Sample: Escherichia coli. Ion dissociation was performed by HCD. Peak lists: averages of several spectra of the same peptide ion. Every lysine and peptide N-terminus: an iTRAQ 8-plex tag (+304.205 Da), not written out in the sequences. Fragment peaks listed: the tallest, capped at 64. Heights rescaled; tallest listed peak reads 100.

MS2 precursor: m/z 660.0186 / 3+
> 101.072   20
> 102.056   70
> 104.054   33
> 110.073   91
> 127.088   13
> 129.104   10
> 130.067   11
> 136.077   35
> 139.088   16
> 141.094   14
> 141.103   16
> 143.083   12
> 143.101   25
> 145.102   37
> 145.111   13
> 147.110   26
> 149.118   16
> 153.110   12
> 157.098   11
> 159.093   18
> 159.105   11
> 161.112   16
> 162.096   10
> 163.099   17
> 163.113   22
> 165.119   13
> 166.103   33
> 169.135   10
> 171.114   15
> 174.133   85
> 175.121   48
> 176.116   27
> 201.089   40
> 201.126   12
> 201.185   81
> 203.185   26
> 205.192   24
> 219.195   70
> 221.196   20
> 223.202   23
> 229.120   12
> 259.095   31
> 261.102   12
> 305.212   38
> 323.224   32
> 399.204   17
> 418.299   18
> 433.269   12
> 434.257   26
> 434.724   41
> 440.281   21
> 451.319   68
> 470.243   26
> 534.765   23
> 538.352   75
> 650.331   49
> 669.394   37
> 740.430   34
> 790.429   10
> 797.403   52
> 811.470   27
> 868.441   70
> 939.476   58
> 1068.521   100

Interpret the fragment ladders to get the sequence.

Precursor (3+) at m/z 660.0186: neutral mass 1977.034 Da.

y series from the C-terminal end, starting value H2O + H+ (19.018):
y1 451.319: +432.301 = K(+304.21)
y2 538.352: +87.033 = S
y3 669.394: +131.042 = M
y4 740.430: +71.036 = A
y5 811.470: +71.040 = A
Subtracting the last y ion from MH+: 1166.57 = a gap, left open

In the b series, reading runs from the N-terminus and begins at a proton (1.007):
b1 434.257: +433.250 = E with the terminal +304.21
b3 650.331: +216.074 = a gap, perhaps C + L/I, or D + T, or E + S
b4 797.403: +147.072 = F
b5 868.441: +71.038 = A
b6 939.476: +71.035 = A
b7 1068.521: +129.045 = E

Between the cleavages of b 1068.521 and y 811.470, by the precursor mass: 99.06 = V

So far the sequence reads E[216.074]FAAEVAAMSK, with masses in place of the unread parts.

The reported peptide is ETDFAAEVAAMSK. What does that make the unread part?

Gap 216.074 -> TD (216.075)
Peptide mass: 1977.034 Da (calculated).

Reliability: 99%
Assigned peaks:
1068.521,b7
538.352,y2
868.441,b5
102.056,immonium E
451.319,y1
939.476,b6
797.403,b4
650.331,b3
305.212,cleaved tag
669.394,y3
740.430,y4
104.054,immonium M
811.470,y5
434.257,b1